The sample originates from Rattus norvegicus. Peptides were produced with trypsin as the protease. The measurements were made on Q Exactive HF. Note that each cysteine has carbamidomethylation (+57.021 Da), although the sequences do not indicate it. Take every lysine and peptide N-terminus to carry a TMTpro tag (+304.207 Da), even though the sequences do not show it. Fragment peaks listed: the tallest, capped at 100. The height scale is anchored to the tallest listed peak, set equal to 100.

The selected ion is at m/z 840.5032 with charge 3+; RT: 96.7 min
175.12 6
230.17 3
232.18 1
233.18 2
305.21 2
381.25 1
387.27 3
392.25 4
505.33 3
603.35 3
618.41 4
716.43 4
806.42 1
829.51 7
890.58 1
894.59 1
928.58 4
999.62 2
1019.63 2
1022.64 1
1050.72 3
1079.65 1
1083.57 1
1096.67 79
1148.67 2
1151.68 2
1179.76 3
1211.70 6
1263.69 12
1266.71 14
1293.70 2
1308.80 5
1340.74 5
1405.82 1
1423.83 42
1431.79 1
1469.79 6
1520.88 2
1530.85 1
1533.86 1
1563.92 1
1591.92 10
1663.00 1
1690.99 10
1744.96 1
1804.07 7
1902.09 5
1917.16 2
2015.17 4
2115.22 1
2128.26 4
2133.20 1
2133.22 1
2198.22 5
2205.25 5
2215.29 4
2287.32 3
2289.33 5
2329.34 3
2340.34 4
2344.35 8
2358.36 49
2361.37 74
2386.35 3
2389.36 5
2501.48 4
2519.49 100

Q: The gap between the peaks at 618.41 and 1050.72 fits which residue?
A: Difference 432.31, in line with lysine (K) with a TMTpro tag (residue mass 432.30).

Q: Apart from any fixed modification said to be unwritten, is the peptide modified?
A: None to report.

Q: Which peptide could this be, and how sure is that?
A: SLLKEEDPAVLISEVLR (prob. 0.99)

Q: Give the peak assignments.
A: 175.12 [y1] | 305.21 [tag ion] | 381.25 [int PAVL] | 387.27 [y3] | 392.25 [b1] | 505.33 [b2] | 603.35 [y5] | 618.41 [b3] | 716.43 [y6] | 806.42 [int KEED] | 829.51 [y7] | 928.58 [y8] | 999.62 [y9] | 1050.72 [b4] | 1079.65 [y10-NH3] | 1096.67 [y10] | 1179.76 [b5] | 1211.70 [y11] | 1308.80 [b6] | 1340.74 [y12] | 1405.82 [b7-H2O] | 1423.83 [b7] | 1469.79 [y13] | 1520.88 [b8] | 1563.92 [a9] | 1591.92 [b9] | 1663.00 [a10] | 1690.99 [b10] | 1804.07 [b11] | 1902.09 [y14] | 1917.16 [b12] | 2015.17 [y15] | 2115.22 [b14-H2O] | 2128.26 [y16] | 2133.22 [b14] | 2215.29 [b15-NH3] | 2519.49 [precursor]

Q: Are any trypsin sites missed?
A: The missed-cleavage count is 1, with no cut after K4.

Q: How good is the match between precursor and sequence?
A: theoretical_mz=840.5029; error=+0.4 ppm.

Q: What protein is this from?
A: Mitochondrial fission regulator 1-like (Mtfr1l, Q5XII9), residues 258 to 274; it is shared, with other genes numbering 1.

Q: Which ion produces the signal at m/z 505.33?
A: m/z 505.33 is b2: the first 2 residues (SL), charge 1+.